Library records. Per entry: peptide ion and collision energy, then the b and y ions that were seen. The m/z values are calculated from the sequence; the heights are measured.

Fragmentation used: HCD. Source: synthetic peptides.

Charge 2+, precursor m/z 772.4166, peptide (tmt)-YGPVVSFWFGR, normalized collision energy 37
175.119,370 y1
232.140,110 y2
379.209,110 y3
393.234,709 b1
450.255,420 b2
547.308,40 b3
565.288,140 y4
646.376,400 b4
712.357,110 y5
745.445,360 b5
799.389,260 y6
832.477,420 b6
898.457,200 y7
979.545,470 b7
997.525,50 y8
1094.578,410 y9
1151.600,999 y10
1165.624,180 b8
1312.693,50 b9

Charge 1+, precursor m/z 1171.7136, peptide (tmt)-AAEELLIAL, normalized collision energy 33
301.207,100 b1
372.244,100 b2
501.287,200 b3
630.330,669 b4
743.414,929 b5
856.498,999 b6
969.582,360 b7
1040.619,130 b8

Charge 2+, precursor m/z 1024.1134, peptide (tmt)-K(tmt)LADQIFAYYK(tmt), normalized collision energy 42
376.276,589 y1
507.821,370 b5++
539.339,460 y2
564.363,230 b6++
587.428,849 b1
637.897,180 b7++
673.416,50 b8++
700.512,250 b2
702.402,320 y3
771.549,130 b3
773.440,150 y4
886.576,999 b4
920.508,160 y5
1014.635,410 b5
1033.592,60 y6
1127.719,200 b6
1161.651,90 y7
1274.787,150 b7
1276.677,30 y8
1345.824,110 b8
1460.799,30 y10

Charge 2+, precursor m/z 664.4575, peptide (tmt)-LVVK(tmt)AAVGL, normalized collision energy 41
132.102,20 y1
189.123,40 y2
288.192,10 y3
343.254,799 b1
442.323,739 b2
449.828,509 b4++
485.347,849 b5++
520.865,999 b6++
541.391,410 b3
570.399,240 b7++
598.910,90 b8++
787.524,140 y6
886.592,170 y7
898.649,20 b4
969.686,20 b5
985.661,130 y8
1040.723,20 b6

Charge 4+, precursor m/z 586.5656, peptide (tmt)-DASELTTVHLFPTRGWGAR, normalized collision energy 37
175.119,150 y1
303.178,20 y3
345.197,40 b1
416.234,80 b2
433.235,370 y11+++
450.744,170 y8++
466.258,50 y12+++
489.257,20 y4
499.941,20 y13+++
503.266,180 b3
524.278,549 y9++
533.623,30 y14+++
546.278,80 y5
571.318,60 y15+++
580.820,759 y10++
592.311,100 b9++
632.309,809 b4
648.854,20 b10++
649.349,999 y11++
698.883,270 y12++
745.393,280 b5
749.407,310 y13++
799.931,200 y14++
803.427,10 y7
846.441,110 b6
856.473,40 y15++
900.480,20 y8
920.995,20 y16++
947.488,90 b7
1046.557,40 b8
1047.548,30 y9

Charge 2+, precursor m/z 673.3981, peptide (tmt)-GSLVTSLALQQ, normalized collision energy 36
147.076,380 y1
275.135,210 y2
287.192,20 b1
374.224,80 b2
388.219,60 y3
487.308,340 b3
586.376,490 b4
687.424,300 b5
774.456,859 b6
887.540,539 b7
958.577,999 b8
1071.661,180 b9
1199.720,30 b10

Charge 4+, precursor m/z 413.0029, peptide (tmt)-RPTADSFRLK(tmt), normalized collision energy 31
193.639,200 b1++
245.184,40 y2++
292.690,10 b3++
323.234,30 y3++
328.208,20 b4++
376.276,629 y1
385.722,889 b5++
386.271,40 b1
387.551,390 b8+++
396.768,70 y4++
421.913,70 y9+++
425.245,30 b9+++
429.238,440 b6++
440.284,999 y5++
489.360,470 y2
497.798,619 y6++
502.772,220 b7++
533.316,569 y7++
583.840,210 y8++
632.367,260 y9++
770.436,20 b5
857.468,30 b6

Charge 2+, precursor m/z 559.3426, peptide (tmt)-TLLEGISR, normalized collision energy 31
175.119,649 y1
262.151,60 y2
331.218,330 b1
375.235,20 y3
432.257,959 y4
444.302,290 b2
557.386,370 b3
561.299,170 y5
674.383,280 y6
686.429,899 b4
743.450,999 b5
787.467,500 y7
856.534,649 b6
943.566,470 b7

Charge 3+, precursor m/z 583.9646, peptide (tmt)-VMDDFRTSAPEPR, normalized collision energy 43
175.119,410 y1
249.637,20 y4++
272.172,999 y2
329.239,160 b1
460.279,70 b2
497.255,20 b6++
498.267,110 y4
530.780,190 y9++
569.304,60 y5
575.306,190 b3
588.294,20 y10++
591.295,40 b8++
626.813,30 b9++
656.336,80 y6
690.333,380 b4
739.861,30 b11++
757.384,110 y7
837.401,30 b5

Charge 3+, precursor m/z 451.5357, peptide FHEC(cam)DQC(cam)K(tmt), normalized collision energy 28
268.657,100 y2++
285.135,190 b2
287.608,10 b4++
345.121,90 b5++
376.276,999 y1
409.150,40 b6++
414.177,120 b3
536.306,470 y2
574.208,70 b4
689.235,120 b5
817.293,50 b6

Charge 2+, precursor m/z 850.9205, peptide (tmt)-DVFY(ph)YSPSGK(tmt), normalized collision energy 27
345.197,999 b1
376.276,400 y1
433.297,320 y2
444.266,929 b2
520.329,90 y3
591.334,390 b3
617.382,949 y4
629.291,10 y8++
704.414,480 y5
834.364,390 b4
867.477,390 y6
997.427,210 b5
1084.459,210 b6
1110.507,140 y7
1257.575,340 y8
1268.544,40 b8
1325.565,40 b9
1356.644,240 y9

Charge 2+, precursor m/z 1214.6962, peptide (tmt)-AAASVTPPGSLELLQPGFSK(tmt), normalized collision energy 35
301.207,140 b1
372.244,180 b2
376.276,170 y1
443.282,200 b3
463.308,120 y2
530.314,390 b4
610.376,30 y3
629.382,400 b5
667.398,60 y4
730.430,809 b6
764.450,999 y5
849.985,170 y14++
892.509,160 y6
1005.593,90 y7
1068.589,30 b10
1118.677,70 y8
1181.673,30 b11
1247.720,50 y9
1310.715,60 b12
1423.799,70 b13
1504.857,30 y12
1536.883,60 b14
1601.910,70 y13
1664.942,40 b15
1698.963,200 y14
1800.010,50 y15

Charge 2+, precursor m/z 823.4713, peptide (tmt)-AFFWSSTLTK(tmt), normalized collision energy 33
301.207,999 b1
376.276,639 y1
448.276,939 b2
477.323,569 y2
590.407,270 y3
595.344,969 b3
691.455,250 y4
778.487,420 y5
781.423,450 b4
865.519,789 y6
868.456,270 b5
955.488,120 b6
1051.599,450 y7
1056.535,140 b7
1169.619,120 b8
1198.667,260 y8
1270.667,80 b9
1345.735,200 y9